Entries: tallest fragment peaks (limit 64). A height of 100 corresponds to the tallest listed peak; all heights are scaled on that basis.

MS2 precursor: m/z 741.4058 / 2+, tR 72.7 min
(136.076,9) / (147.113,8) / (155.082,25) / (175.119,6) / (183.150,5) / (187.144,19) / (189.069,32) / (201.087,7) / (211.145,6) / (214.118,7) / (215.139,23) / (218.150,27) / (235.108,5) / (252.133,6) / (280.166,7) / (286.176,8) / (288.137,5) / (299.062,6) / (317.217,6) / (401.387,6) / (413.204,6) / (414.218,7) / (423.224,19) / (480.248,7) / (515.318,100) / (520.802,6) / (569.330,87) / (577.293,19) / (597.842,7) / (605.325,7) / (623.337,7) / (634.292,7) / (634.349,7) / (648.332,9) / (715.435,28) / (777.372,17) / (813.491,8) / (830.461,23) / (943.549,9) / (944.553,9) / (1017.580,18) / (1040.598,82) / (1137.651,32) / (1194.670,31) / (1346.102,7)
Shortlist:
1. MGVGPPLDSIPTVAK | high
PTMs: none
Calculated mass: 1480.7960 Da
Bond coverage: 11 of 14
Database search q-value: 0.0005
From protein: Titin (Ttn, A2ASS6)
Residues: 19473-19487
Organism: Mus musculus
Observed mass: 1480.797 Da
Assignments:
y1 147.113
int GP 155.082
int PL-CO 183.150
b2 189.069
int PL 211.145
int GVG 214.118
y2 218.150
int GPP 252.133
b3 288.137
y3 317.217
int PLDS 413.204
int PPLD 423.224
y5 515.318
y10^2 520.802
y11^2 569.330
y12^2 597.842
int PPLDSI 623.337
y7 715.435
y8 830.461
y9 943.549
y9 isotope 944.553
y10 1040.598
y11 1137.651
y12 1194.670

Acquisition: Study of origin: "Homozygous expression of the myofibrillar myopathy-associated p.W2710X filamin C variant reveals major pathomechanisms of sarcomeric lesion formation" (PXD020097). The sample was sourced from Mus musculus. Recorded for this sample: material: soleus muscle fiber sarcoplasm, laser-microdissected; extract: tryptic digest. Proteolysis: trypsin. The instrument in this experiment was Q Exactive.